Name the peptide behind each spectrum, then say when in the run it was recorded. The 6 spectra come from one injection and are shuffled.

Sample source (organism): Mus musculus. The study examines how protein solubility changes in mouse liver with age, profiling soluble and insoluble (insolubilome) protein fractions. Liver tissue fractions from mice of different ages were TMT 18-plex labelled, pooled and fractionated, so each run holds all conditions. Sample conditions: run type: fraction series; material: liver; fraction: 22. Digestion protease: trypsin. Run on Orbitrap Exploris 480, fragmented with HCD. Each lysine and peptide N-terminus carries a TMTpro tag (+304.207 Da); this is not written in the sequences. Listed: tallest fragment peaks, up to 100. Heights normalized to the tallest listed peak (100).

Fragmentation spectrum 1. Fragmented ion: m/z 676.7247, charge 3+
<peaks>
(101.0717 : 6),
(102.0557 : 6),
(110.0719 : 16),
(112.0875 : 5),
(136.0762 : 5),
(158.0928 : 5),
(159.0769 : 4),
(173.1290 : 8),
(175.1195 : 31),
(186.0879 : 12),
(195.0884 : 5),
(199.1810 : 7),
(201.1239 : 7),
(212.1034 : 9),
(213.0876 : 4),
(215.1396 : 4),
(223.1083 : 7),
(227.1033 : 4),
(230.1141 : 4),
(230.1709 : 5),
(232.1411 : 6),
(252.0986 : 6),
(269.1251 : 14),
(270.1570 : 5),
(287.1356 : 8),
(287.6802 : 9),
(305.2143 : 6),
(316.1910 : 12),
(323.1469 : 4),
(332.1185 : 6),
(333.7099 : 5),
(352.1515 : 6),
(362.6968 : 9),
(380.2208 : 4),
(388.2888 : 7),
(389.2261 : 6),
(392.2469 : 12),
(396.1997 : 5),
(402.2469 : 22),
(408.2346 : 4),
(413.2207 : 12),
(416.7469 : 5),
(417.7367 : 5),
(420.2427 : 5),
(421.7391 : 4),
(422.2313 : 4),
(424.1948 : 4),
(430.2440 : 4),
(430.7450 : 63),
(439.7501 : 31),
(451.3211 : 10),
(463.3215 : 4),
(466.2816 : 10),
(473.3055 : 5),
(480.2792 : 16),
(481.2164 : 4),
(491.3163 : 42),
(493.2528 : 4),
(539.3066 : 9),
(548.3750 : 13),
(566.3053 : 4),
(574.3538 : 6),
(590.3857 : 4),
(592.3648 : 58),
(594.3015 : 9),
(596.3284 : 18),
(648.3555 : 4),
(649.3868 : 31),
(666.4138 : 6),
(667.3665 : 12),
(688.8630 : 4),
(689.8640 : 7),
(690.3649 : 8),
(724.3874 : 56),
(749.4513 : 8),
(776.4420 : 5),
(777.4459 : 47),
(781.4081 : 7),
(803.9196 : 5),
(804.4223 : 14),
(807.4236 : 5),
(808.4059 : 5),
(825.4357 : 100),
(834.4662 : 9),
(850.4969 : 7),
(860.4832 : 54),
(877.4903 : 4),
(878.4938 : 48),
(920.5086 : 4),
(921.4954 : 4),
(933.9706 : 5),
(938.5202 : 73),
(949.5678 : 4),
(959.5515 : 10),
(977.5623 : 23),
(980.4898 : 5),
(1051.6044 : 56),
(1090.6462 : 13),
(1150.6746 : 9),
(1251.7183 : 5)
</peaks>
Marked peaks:
mz,ion
175.1195,y1
232.1411,y2
402.2469,y4
539.3066,y5
270.1570,y5^2+
596.3284,y6
667.3665,y7
724.3874,y8
362.6968,y8^2+
825.4357,y9
413.2207,y9^2+
938.5202,y10
1051.6044,y11
1150.6746,y12
1251.7183,y13
392.2469,b1
491.3163,b2
592.3648,b3
649.3868,b4
777.4459,b5
878.4938,b6
977.5623,b7
1090.6462,b8
158.0928,y1-NH3
807.4236,y9-H2O
808.4059,y9-NH3
920.5086,y10-H2O
921.4954,y10-NH3
473.3055,b2-H2O
574.3538,b3-H2O
860.4832,b6-H2O
959.5515,b7-H2O
463.3215,a2
749.4513,a5
850.4969,a6
949.5678,a7
159.0769,TG internal
173.1290,VT-CO internal
186.0879,GQ internal
195.0884,GH internal
201.1239,VT internal
212.1034,QT-H2O internal
215.1396,IT internal
230.1141,QT internal
269.1251,TGQ-H2O internal
287.1356,TGQ internal
323.1469,GAGH internal
101.0717,imm(Q)
110.0719,imm(H)
112.0875,imm(R-NH3)
305.2143,intact tag
ID: SVTGQTVLITGAGHGIGR
Chance of being right: 99%
tR = 37.9 min

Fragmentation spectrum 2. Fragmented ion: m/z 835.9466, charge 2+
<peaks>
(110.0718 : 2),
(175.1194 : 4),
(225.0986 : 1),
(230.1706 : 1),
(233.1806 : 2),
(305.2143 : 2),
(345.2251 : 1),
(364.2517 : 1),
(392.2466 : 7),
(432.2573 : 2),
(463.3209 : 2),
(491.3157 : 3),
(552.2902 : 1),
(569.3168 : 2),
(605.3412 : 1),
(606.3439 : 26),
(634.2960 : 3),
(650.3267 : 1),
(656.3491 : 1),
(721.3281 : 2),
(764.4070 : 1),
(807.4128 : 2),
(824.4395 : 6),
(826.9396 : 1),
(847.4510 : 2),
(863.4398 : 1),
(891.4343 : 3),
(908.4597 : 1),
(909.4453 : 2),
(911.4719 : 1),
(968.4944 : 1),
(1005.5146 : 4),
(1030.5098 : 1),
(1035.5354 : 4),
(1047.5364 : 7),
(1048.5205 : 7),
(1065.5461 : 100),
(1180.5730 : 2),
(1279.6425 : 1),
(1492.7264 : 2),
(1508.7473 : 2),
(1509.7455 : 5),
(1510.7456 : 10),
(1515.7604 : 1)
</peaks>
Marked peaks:
mz,ion
175.1194,y1
345.2251,y3
432.2573,y4
569.3168,y5
656.3491,y6
824.4395,y8
911.4719,y9
968.4944,y10
1065.5461,y11
1180.5730,y12
1279.6425,y13
392.2466,b1
491.3157,b2
606.3439,b3
847.4510,b6
552.2902,y5-NH3
807.4128,y8-NH3
1047.5364,y11-H2O
1048.5205,y11-NH3
364.2517,a1
463.3209,a2
826.9396,prec-H2O^2+
225.0986,SH internal
110.0718,imm(H)
305.2143,intact tag
ID: SVDPGSPASHSGLR
Chance of being right: 99%
tR = 11.5 min

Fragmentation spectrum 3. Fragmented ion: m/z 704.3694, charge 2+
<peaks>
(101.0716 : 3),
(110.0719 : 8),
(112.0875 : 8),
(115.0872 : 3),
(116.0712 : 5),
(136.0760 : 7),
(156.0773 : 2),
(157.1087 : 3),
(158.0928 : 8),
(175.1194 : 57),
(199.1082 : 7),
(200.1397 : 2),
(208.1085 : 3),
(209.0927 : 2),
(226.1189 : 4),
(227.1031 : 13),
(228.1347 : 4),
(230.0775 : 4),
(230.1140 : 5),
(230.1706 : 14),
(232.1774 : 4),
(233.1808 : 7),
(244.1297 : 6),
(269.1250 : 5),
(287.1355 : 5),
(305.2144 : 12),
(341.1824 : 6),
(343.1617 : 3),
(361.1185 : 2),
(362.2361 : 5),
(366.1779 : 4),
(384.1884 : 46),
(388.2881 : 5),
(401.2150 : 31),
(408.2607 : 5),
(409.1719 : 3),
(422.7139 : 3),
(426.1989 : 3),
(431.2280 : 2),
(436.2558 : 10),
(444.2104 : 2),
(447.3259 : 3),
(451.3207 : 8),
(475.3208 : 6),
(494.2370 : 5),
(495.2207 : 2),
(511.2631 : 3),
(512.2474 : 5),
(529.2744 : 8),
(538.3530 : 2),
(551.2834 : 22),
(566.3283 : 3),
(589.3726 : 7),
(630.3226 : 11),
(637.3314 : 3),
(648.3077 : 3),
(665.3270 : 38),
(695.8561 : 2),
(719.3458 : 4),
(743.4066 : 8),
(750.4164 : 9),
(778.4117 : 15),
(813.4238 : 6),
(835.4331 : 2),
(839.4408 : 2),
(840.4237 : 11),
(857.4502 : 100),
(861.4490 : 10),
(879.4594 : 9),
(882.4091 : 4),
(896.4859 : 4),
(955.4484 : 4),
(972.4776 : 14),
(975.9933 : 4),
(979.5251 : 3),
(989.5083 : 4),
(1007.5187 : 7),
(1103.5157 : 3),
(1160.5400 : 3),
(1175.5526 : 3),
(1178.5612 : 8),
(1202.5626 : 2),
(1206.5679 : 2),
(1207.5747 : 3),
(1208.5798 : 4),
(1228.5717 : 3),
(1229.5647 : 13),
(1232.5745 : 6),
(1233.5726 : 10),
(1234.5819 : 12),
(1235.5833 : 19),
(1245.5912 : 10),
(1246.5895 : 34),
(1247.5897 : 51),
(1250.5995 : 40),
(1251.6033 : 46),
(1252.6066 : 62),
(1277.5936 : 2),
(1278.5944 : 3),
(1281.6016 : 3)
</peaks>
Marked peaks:
mz,ion
175.1194,y1
401.2150,y3
529.2744,y4
630.3226,y5
743.4066,y6
857.4502,y7
972.4776,y8
436.2558,b1
551.2834,b2
665.3270,b3
778.4117,b4
879.4594,b5
1007.5187,b6
157.1087,y1-H2O
158.0928,y1-NH3
287.1355,y2-NH3
384.1884,y3-NH3
511.2631,y4-H2O
512.2474,y4-NH3
839.4408,y7-H2O
840.4237,y7-NH3
955.4484,y8-NH3
861.4490,b5-H2O
989.5083,b6-H2O
408.2607,a1
637.3314,a3
750.4164,a4
979.5251,a6
695.8561,prec-NH3^2+
199.1082,PE-CO internal
200.1397,NI-CO internal
209.0927,PE-H2O internal
226.1189,QP internal
227.1031,PE internal
228.1347,NI internal
230.0775,DN internal
230.1140,TQ internal
343.1617,DNI internal
444.2104,DNIT internal
101.0716,imm(Q)
112.0875,imm(R-NH3)
305.2144,intact tag
ID: MDNITQPER
Chance of being right: 99%
tR = 17.7 min

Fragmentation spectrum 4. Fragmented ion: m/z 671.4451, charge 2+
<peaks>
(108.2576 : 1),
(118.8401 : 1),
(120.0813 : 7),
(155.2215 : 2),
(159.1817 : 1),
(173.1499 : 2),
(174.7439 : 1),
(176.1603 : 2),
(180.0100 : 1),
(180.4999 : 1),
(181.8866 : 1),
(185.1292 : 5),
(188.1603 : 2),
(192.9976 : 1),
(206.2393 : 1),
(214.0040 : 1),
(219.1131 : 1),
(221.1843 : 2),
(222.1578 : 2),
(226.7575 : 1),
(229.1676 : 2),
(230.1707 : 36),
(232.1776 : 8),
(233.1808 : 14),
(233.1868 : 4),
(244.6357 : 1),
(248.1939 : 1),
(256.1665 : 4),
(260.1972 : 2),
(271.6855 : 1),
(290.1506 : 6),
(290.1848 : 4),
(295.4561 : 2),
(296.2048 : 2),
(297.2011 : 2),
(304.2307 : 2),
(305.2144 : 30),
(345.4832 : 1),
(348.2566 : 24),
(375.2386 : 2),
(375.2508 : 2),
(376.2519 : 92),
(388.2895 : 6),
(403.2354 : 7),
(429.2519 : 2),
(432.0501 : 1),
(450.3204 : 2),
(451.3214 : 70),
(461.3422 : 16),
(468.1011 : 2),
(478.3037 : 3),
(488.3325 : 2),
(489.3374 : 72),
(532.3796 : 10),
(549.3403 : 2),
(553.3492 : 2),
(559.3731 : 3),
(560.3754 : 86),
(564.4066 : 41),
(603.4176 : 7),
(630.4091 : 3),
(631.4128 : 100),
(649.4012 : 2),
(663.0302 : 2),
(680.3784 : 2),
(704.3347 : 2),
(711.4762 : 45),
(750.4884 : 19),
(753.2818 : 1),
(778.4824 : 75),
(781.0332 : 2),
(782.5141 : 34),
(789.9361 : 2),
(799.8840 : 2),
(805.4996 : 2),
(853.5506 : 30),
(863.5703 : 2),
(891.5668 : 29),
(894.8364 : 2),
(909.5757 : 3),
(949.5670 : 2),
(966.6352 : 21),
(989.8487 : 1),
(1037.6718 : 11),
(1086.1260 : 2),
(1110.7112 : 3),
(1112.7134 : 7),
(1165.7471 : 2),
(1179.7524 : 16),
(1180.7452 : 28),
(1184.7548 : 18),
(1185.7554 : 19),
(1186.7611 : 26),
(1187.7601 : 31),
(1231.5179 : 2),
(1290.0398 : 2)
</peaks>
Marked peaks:
mz,ion
451.3214,y1
564.4066,y2
711.4762,y3
782.5141,y4
853.5506,y5
966.6352,y6
376.2519,b1
489.3374,b2
560.3754,b3
631.4128,b4
778.4824,b5
891.5668,b6
348.2566,a1
461.3422,a2
532.3796,a3
603.4176,a4
750.4884,a5
863.5703,a6
185.1292,LA internal
219.1131,AF internal
256.1665,LAA internal
290.1506,AAF internal
403.2354,LAAF internal
120.0813,imm(F)
305.2144,intact tag
ID: ALAAFLK
Chance of being right: 99%
tR = 66.0 min

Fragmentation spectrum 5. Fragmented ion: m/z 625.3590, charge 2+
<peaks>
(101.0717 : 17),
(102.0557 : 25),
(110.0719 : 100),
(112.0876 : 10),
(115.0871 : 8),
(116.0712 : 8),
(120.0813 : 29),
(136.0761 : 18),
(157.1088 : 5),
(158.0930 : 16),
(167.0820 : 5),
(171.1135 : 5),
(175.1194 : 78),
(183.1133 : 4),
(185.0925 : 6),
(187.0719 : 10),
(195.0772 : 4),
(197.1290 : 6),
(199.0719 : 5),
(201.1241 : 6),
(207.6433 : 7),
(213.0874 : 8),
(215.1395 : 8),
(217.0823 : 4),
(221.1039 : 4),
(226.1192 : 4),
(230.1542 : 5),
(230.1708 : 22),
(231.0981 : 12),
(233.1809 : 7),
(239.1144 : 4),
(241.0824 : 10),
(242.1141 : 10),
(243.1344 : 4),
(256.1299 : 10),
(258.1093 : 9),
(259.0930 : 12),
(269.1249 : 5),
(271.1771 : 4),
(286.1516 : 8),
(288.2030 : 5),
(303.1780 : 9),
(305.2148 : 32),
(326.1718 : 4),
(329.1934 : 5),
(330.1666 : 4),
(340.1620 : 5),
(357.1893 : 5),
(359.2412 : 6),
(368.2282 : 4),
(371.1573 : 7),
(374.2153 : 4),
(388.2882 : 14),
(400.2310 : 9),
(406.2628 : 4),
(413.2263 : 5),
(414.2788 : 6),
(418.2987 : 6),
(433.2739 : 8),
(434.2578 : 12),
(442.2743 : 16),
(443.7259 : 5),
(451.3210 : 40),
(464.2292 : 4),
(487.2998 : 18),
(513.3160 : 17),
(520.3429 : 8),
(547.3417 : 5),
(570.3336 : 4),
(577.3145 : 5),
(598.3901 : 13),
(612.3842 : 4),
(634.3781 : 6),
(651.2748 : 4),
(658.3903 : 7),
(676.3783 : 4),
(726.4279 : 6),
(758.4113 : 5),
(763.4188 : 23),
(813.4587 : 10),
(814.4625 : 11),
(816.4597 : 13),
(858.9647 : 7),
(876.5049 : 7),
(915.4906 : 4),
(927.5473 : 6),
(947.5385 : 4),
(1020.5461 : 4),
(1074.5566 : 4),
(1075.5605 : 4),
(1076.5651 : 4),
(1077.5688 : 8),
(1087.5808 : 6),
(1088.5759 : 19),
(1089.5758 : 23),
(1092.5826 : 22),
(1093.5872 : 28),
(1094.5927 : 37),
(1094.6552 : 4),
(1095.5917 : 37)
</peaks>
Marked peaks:
mz,ion
175.1194,y1
303.1780,y2
374.2153,y3
487.2998,y4
816.4597,y7
434.2578,b1
547.3417,b2
634.3781,b3
763.4188,b4
876.5049,b5
947.5385,b6
157.1088,y1-H2O
158.0930,y1-NH3
286.1516,y2-NH3
357.1893,y3-NH3
406.2628,a1
101.0717,imm(Q)
102.0557,imm(E)
112.0876,imm(R-NH3)
305.2148,intact tag
ID: ELSEIAQR
Chance of being right: 99%
tR = 35.8 min

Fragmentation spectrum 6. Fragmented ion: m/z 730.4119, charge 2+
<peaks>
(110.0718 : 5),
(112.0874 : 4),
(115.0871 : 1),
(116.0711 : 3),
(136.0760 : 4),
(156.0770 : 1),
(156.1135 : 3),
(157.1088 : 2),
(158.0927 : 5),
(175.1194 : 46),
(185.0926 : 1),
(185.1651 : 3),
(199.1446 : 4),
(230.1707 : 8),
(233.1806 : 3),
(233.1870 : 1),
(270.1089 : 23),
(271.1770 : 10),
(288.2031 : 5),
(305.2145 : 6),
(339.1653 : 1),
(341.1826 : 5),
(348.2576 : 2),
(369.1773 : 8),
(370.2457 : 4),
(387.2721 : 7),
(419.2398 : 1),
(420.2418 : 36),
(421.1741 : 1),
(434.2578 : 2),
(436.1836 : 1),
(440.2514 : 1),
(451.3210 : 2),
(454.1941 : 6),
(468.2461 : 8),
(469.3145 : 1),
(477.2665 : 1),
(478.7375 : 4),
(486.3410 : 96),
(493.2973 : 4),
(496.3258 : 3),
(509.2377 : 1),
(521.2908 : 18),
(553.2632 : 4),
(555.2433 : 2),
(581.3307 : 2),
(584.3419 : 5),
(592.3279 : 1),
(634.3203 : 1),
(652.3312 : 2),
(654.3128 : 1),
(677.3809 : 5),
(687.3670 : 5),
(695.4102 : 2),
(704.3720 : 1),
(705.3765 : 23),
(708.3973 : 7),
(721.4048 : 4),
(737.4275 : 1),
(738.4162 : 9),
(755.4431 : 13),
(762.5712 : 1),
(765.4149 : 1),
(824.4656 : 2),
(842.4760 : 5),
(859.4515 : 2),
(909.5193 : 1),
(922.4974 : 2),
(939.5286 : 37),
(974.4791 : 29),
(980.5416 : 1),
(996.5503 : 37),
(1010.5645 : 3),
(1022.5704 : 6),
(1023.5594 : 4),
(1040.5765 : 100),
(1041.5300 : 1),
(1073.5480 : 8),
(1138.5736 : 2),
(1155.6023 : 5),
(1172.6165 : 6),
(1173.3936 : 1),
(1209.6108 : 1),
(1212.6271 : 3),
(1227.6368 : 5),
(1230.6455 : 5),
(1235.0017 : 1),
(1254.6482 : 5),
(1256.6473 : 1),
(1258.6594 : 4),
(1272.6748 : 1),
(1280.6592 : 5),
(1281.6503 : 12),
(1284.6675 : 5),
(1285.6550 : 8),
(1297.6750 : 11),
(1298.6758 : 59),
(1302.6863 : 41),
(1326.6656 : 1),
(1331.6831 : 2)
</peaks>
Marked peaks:
mz,ion
175.1194,y1
288.2031,y2
387.2721,y3
486.3410,y4
755.4431,y7
842.4760,y8
939.5286,y9
1040.5765,y10
420.2418,b1
521.2908,b2
705.3765,b4
859.4515,b6
974.4791,b7
1073.5480,b8
1172.6165,b9
157.1088,y1-H2O
158.0927,y1-NH3
271.1770,y2-NH3
370.2457,y3-NH3
469.3145,y4-NH3
584.3419,y5-NH3
737.4275,y7-H2O
738.4162,y7-NH3
824.4656,y8-H2O
922.4974,y9-NH3
1022.5704,y10-H2O
1023.5594,y10-NH3
687.3670,b4-H2O
493.2973,a2
677.3809,a4
721.4048,prec-H2O^2+
185.0926,PS internal
199.1446,VV internal
270.1089,PGD internal
339.1653,PSPG internal
369.1773,PGDV internal
454.1941,PSPGD internal
468.2461,PGDVV internal
553.2632,PSPGDV internal
581.3307,PGDVVL internal
112.0874,imm(R-NH3)
305.2145,intact tag
ID: DTPSPGDVVLR
Chance of being right: 99%
tR = 32.2 min